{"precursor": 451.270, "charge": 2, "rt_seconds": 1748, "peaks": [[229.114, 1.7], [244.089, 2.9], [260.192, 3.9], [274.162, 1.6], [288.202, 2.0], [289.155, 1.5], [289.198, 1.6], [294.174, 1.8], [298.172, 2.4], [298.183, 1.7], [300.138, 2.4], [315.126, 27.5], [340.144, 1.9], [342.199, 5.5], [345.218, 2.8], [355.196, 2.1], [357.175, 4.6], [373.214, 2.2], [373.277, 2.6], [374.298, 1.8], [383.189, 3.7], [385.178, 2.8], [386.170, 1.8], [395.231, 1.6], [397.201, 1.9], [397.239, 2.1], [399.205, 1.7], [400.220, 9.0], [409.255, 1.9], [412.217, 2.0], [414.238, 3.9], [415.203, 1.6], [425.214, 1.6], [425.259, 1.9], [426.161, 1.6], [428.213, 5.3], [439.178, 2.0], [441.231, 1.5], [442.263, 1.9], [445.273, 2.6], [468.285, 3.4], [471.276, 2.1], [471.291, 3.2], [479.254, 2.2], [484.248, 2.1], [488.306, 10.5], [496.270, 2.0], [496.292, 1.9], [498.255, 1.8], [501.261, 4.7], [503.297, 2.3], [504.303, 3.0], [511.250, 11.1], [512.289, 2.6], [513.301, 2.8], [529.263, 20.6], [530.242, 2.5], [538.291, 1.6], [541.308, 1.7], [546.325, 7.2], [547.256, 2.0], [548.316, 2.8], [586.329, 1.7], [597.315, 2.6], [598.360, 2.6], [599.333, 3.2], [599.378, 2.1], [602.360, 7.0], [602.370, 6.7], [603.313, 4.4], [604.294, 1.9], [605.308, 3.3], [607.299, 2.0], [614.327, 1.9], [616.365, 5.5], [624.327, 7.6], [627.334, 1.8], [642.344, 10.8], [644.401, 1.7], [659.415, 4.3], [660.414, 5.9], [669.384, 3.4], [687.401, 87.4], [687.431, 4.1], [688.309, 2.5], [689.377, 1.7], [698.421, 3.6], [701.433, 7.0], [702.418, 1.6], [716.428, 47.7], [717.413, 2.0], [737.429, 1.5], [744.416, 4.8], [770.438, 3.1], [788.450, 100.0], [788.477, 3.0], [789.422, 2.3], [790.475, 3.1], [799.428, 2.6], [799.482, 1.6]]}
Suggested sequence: ITAQDLIK (firm)
Mods: none
Chemical formula: C40H72N10O13
Matched intensity: 50%
Bonds covered: 6 of 7
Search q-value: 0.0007
From protein: Acetyl-coenzyme A carboxylase carboxyl transferase subunit alpha (accA, B8H2N7)
Location: 251-258
Organism: Caulobacter vibrioides
Neutral mass: 900.525 Da
Fragment assignments:
788.450 y7+
687.401 y6+
529.263 b5+
511.250 b5-H2O+
642.344 b6+
488.306 y4+
624.327 b6-H2O+
342.199 DLI internal
616.365 y5+
428.213 AQDL internal
501.261 a5+
357.175 QDL internal
414.238 b4+
599.333 y5-NH3+
770.438 y7-H2O+
598.360 y5-H2O+
373.277 y3+
471.276 y4-NH3+
442.263 parent-H2O++
Probably mixed in: ALGLTGGLAK, charge 2, m/z 450.78; its peaks: y5+ 445.273, b6+ 513.301, y6+ 546.325, y8+ 716.428

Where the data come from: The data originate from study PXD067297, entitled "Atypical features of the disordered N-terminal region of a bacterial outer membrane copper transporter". The sample was sourced from Caulobacter vibrioides NA1000. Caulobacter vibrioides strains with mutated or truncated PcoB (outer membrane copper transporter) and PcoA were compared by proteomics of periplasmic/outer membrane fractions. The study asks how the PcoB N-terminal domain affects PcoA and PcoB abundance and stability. Recorded for this sample: strain: NA1000; medium: PYE. Protease for the digest: trypsin. Note that the instrument was timsTOF Pro.